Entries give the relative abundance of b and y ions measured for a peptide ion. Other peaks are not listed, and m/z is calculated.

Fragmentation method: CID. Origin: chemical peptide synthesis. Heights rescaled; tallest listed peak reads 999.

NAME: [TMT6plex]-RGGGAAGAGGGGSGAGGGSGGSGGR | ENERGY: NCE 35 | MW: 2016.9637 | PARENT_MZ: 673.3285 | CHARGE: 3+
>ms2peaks
- 289.162 ... 20 y3
- 314.690 ... 20 b5^2+
- 350.209 ... 50 b6^2+
- 376.194 ... 40 y4
- 378.719 ... 30 b7^2+
- 410.189 ... 10 y11^2+
- 414.238 ... 130 b8^2+
- 433.215 ... 40 y5
- 438.700 ... 10 y12^2+
- 443.293 ... 90 b2
- 471.259 ... 180 b10^2+
- 482.216 ... 20 y13^2+
- 490.237 ... 240 y6
- 500.314 ... 180 b3
- 510.726 ... 20 y14^2+
- 528.281 ... 300 b12^2+
- 539.237 ... 20 y15^2+
- 557.336 ... 120 b4
- 567.748 ... 30 y16^2+
- 571.797 ... 310 b13^2+
- 577.269 ... 140 y7
- 596.258 ... 40 y17^2+
- 600.308 ... 699 b14^2+
- 628.373 ... 30 b5
- 631.777 ... 60 y18^2+
- 634.290 ... 180 y8
- 635.826 ... 719 b15^2+
- 660.288 ... 40 y19^2+
- 691.312 ... 260 y9
- 692.848 ... 200 b17^2+
- 699.410 ... 60 b6
- 721.358 ... 170 b18^2+
- 748.333 ... 999 y10
- 756.431 ... 70 b7
- 764.874 ... 180 b19^2+
- 793.385 ... 60 b20^2+
- 819.370 ... 210 y11
- 821.896 ... 60 b21^2+
- 827.469 ... 100 b8
- 865.412 ... 120 b22^2+
- 876.392 ... 330 y12
- 884.490 ... 110 b9
- 893.923 ... 70 b23^2+
- 922.433 ... 80 b24^2+
- 941.511 ... 90 b10
- 963.424 ... 110 y13
- 998.533 ... 70 b11
- 1020.445 ... 90 y14
- 1055.554 ... 70 b12
- 1077.467 ... 100 y15
- 1134.488 ... 50 y16
- 1142.586 ... 50 b13
- 1191.510 ... 80 y17
- 1199.608 ... 30 b14
- 1270.645 ... 20 b15
- 1319.568 ... 10 y19

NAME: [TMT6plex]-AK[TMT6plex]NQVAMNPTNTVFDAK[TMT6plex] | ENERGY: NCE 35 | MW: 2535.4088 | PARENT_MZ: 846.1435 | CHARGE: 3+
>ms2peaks
- 301.207 ... 10 b1
- 376.276 ... 120 y1
- 386.758 ... 30 b3^2+
- 447.313 ... 270 y2
- 450.787 ... 90 b4^2+
- 500.321 ... 170 b5^2+
- 535.840 ... 280 b6^2+
- 562.340 ... 120 y3
- 601.360 ... 240 b7^2+
- 611.337 ... 70 y9^2+
- 658.465 ... 999 b2
- 668.359 ... 30 y10^2+
- 706.908 ... 50 b9^2+
- 709.408 ... 500 y4
- 733.879 ... 20 y11^2+
- 757.432 ... 170 b10^2+
- 769.398 ... 20 y12^2+
- 772.508 ... 30 b3
- 808.477 ... 300 y5
- 814.453 ... 679 b11^2+
- 818.932 ... 80 y13^2+
- 864.977 ... 180 b12^2+
- 882.961 ... 20 y14^2+
- 900.567 ... 70 b4
- 909.524 ... 120 y6
- 914.511 ... 150 b13^2+
- 939.983 ... 10 y15^2+
- 988.045 ... 110 b14^2+
- 999.635 ... 80 b5
- 1023.567 ... 90 y7
- 1045.559 ... 270 b15^2+
- 1070.672 ... 80 b6
- 1081.077 ... 40 b16^2+
- 1118.612 ... 20 y16^2+
- 1124.615 ... 50 y8
- 1201.713 ... 100 b7
- 1221.668 ... 230 y9
- 1315.756 ... 210 b8
- 1335.711 ... 50 y10
- 1466.751 ... 30 y11
- 1537.788 ... 20 y12

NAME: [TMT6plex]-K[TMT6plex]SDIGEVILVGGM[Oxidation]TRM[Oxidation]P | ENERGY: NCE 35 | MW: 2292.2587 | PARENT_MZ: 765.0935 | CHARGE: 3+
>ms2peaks
- 395.247 ... 177 b3^2+
- 440.704 ... 16 y8^2+
- 451.789 ... 32 b4^2+
- 480.300 ... 32 b5^2+
- 520.255 ... 32 y4
- 544.821 ... 258 b6^2+
- 587.428 ... 16 b1
- 594.355 ... 677 b7^2+
- 603.323 ... 16 y11^2+
- 650.897 ... 790 b8^2+
- 667.290 ... 32 y5
- 707.440 ... 999 b9^2+
- 724.312 ... 129 y6
- 756.974 ... 16 b10^2+
- 781.333 ... 322 y7
- 785.484 ... 210 b11^2+
- 789.487 ... 32 b3
- 813.995 ... 48 b12^2+
- 880.402 ... 210 y8
- 887.513 ... 81 b13^2+
- 938.037 ... 48 b14^2+
- 993.486 ... 129 y9
- 1016.087 ... 177 b15^2+
- 1088.635 ... 32 b6
- 1089.605 ... 97 b16^2+
- 1106.570 ... 48 y10
- 1187.704 ... 48 b7
- 1300.788 ... 32 b8
- 1504.786 ... 16 y14

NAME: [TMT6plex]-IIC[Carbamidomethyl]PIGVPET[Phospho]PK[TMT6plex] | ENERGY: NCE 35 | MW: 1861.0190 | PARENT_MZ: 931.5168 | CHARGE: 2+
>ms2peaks
- 343.254 ... 126 b1
- 376.276 ... 252 y1
- 456.338 ... 168 b2
- 473.328 ... 999 y2
- 490.257 ... 21 y6^2+
- 616.369 ... 179 b3
- 623.836 ... 21 y9^2+
- 654.343 ... 32 y3
- 703.851 ... 63 y10^2+
- 713.422 ... 74 b4
- 760.393 ... 126 y11^2+
- 783.385 ... 137 y4
- 826.506 ... 179 b5
- 880.438 ... 347 y5
- 883.527 ... 379 b6
- 979.506 ... 11 y6
- 982.596 ... 767 b7
- 1036.528 ... 53 y7
- 1079.648 ... 11 b8
- 1149.612 ... 53 y8
- 1208.691 ... 95 b9
- 1246.665 ... 63 y9
- 1389.705 ... 42 b10
- 1406.695 ... 21 y10
- 1486.758 ... 42 b11
- 1519.779 ... 53 y11

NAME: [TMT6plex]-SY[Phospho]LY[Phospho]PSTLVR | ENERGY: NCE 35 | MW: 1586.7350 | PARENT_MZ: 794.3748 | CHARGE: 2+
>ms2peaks
- 274.187 ... 120 y2
- 288.179 ... 10 y5^2+
- 317.202 ... 100 b1
- 387.271 ... 250 y3
- 458.220 ... 30 y7^2+
- 488.319 ... 220 y4
- 560.232 ... 250 b2
- 575.351 ... 60 y5
- 636.277 ... 140 y9^2+
- 672.404 ... 999 y6
- 673.316 ... 509 b3
- 915.434 ... 170 y7
- 916.346 ... 989 b4
- 1013.398 ... 50 b5
- 1028.518 ... 450 y8
- 1100.430 ... 50 b6
- 1201.478 ... 20 b7
- 1271.547 ... 220 y9
- 1314.562 ... 50 b8
- 1413.631 ... 450 b9

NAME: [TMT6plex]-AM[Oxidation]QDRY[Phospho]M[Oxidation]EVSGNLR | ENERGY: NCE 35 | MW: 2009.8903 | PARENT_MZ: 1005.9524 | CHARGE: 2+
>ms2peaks
- 288.203 ... 20 y2
- 301.207 ... 30 b1
- 402.246 ... 20 y3
- 448.243 ... 60 b2
- 459.267 ... 170 y4
- 546.299 ... 320 y5
- 576.301 ... 90 b3
- 619.251 ... 20 b7^2+
- 645.368 ... 529 y6
- 660.792 ... 40 y10^2+
- 683.772 ... 20 b8^2+
- 691.328 ... 959 b4
- 718.305 ... 10 y11^2+
- 733.306 ... 30 b9^2+
- 774.410 ... 100 y7
- 782.335 ... 20 y12^2+
- 805.333 ... 20 b11^2+
- 847.429 ... 240 b5
- 855.852 ... 170 y13^2+
- 862.355 ... 50 b12^2+
- 918.897 ... 120 b13^2+
- 921.446 ... 80 y8
- 1090.459 ... 30 b6
- 1164.475 ... 80 y9
- 1237.494 ... 40 b7
- 1320.577 ... 999 y10
- 1366.537 ... 210 b8
- 1435.604 ... 90 y11
- 1465.605 ... 130 b9
- 1552.637 ... 20 b10
- 1563.662 ... 60 y12
- 1609.659 ... 10 b11
- 1710.698 ... 30 y13
- 1723.702 ... 80 b12
- 1836.786 ... 120 b13

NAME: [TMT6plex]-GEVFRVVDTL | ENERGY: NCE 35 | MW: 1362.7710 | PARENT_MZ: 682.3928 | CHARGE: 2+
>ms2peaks
- 287.192 ... 10 b1
- 409.740 ... 50 b5^2+
- 416.234 ... 30 b2
- 459.274 ... 10 b6^2+
- 508.808 ... 40 b7^2+
- 515.303 ... 30 b3
- 566.322 ... 999 b8^2+
- 616.845 ... 70 b9^2+
- 662.371 ... 20 b4
- 849.483 ... 10 y7
- 948.551 ... 30 y8